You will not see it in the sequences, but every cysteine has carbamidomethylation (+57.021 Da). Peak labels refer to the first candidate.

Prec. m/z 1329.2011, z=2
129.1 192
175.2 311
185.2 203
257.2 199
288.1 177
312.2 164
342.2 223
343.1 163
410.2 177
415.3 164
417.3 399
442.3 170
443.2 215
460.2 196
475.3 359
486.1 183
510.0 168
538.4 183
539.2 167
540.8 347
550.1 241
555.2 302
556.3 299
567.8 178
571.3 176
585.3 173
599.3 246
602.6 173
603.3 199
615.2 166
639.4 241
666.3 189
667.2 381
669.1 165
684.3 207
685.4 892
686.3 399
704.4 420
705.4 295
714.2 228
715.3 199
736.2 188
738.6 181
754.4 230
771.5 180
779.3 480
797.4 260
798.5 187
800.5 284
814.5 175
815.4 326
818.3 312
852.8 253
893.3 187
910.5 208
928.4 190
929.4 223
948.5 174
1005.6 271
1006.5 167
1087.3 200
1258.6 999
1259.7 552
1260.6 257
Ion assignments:
ion	m/z
y5	475.3
y7	685.4
y12	1258.6
b5	486.1
b6	599.3
b7	714.2
b8	815.4
b9	928.4
y1-H2O	129.1
b8-H2O	797.4
b9-H2O	910.5
a6 or y6-NH3	571.3
y7 isotope	686.3
y12 isotope	1259.7
Best hit: LSLGDLDTLMPQDM(+15.99)INAKPISAAVK
Probability correct: 75%
Also possible: LSLGDLDTLM(+15.99)PQDMINAKPISAAVK (confidence 10%)
The fragments leave the site open.
Observed mass: 2656.388 Da

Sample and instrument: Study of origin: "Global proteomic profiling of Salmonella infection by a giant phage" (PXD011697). The sample was sourced from Salmonella phage SPN3US. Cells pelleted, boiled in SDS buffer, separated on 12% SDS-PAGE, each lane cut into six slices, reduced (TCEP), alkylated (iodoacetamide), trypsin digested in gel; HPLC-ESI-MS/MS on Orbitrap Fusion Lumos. Recorded for this sample: material: cells; medium: M9CA medium with glucose. Protease used: trypsin. MS/MS acquired on Orbitrap Fusion Lumos. Fragment masses are of low resolution, good to about 0.5 m/z.